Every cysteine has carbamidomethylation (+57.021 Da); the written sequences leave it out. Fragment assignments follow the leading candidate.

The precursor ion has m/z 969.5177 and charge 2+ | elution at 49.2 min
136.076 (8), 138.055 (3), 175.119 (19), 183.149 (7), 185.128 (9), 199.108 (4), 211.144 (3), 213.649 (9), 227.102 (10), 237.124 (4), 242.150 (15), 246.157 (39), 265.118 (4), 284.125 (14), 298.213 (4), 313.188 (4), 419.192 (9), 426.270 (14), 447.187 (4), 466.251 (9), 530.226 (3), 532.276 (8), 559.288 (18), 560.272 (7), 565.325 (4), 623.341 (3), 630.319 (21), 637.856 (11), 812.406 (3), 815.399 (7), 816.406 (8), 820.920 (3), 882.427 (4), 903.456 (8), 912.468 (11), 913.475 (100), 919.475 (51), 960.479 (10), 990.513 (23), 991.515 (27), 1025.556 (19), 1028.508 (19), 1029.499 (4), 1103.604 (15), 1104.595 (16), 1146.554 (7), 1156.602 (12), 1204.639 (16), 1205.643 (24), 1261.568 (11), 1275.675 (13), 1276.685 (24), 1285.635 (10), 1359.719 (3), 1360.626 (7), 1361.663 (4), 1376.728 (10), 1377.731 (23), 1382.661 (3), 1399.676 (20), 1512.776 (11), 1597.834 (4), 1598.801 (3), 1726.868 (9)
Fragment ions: {"913.475": "y9", "246.157": "y2", "630.319": "y6", "1399.676": "y13", "175.119": "y1", "1028.508": "y10", "1025.556": "b9", "559.288": "y5", "1104.595": "b10-H2O", "242.150": "internal IQ", "426.270": "b4", "1156.602": "y11", "1512.776": "y14", "1285.635": "y12", "185.128": "b2", "816.406": "y8", "313.188": "internal AIQ", "298.213": "b3", "199.108": "internal PT", "812.406": "y15-NH3^2+", "1382.661": "y13-NH3", "820.920": "y15^2+"}
Top candidate: LAIQLNEKDPSVAPTDAR (prob. 0.99)
PTMs: none; Share of listed intensity explained: 46%; Bond coverage: 13 of 17; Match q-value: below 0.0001; Species: Dreissena polymorpha; Measured neutral mass: 1937.021 Da

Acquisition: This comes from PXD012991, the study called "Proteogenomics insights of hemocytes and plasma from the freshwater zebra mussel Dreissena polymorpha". The sample was prepared from Dreissena polymorpha. The peptides come from proteins digested with trypsin. The instrument was Q Exactive.